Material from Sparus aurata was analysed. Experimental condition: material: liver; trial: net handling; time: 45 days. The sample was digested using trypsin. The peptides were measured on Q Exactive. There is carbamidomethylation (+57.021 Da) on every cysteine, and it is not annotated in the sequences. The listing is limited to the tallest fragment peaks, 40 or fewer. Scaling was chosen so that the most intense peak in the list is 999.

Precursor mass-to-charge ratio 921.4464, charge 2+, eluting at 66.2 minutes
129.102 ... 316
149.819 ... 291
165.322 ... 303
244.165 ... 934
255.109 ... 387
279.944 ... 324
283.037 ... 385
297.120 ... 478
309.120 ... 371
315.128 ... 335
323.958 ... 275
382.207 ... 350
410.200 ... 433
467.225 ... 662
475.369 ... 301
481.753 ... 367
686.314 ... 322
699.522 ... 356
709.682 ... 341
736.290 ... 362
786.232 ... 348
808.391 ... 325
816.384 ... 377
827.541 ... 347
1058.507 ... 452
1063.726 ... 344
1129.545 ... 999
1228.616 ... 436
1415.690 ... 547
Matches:
#1 EAGGLGEVAEINQNTDPK (very likely, 90%)
Modifications: none
Elemental formula: C76H124N22O31
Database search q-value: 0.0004
Residues whose order the peaks leave open: E1-G4, L5-E7, E10-I11, N12-D16, P17-K18
Peak assignments: 129.102: y1-H2O, 244.165: y2, 297.120: b4-H2O, 315.128: b4, 410.200: b5-H2O, 467.225: b6-H2O, 816.384: y7, 1058.507: y9, 1129.545: y10, 1228.616: y11